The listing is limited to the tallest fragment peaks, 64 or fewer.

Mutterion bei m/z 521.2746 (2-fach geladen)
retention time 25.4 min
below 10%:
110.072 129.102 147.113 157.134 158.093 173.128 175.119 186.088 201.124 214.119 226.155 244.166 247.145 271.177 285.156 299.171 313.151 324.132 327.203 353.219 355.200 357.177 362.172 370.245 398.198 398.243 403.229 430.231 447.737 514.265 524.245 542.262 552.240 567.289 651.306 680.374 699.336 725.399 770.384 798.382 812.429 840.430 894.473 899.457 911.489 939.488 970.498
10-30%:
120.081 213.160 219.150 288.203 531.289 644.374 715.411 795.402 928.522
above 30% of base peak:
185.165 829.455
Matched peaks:
147.113,y1 +K
244.166,y2 +P
430.231,y4 +GE
567.289,y5 +H
680.374,y6 +I
795.402,y7 +D
894.473,y8 +V
447.737,y8²⁺
247.145,b2 +FV
362.172,b3 +D
798.382,b7
129.102,y1-H2O
226.155,y2-H2O
355.200,y3-H2O
219.150,a2
770.384,a7
110.072,imm H
120.081,imm F
Proposed sequence: FVDIHGEPK
Match confidence: 0.99
Next best: -
Mods: none
Error: +5.3 ppm
Intensity explained: 19%
Backbone bonds with an ion: 7 of 8
Source protein: Glutamine synthetase (glnA, O59648)
Location: 23-31
Species: Methanococcus maripaludis
Precursor neutral mass: 1040.535 Da
Peptide ends: one end was not made by the enzyme
Order not shown by the fragments: G6-E7

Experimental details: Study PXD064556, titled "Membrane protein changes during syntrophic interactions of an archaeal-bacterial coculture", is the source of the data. The study's record names Nitratidesulfovibrio vulgaris str. Hildenborough and Methanococcus maripaludis S2. Sample conditions: treatment: monoculture; material: whole cells; medium: CCMA medium, anaerobic, 37 °C; time: stationary phase. Digested with trypsin. The spectra come from Orbitrap Exploris 480, and fragmentation was by HCD.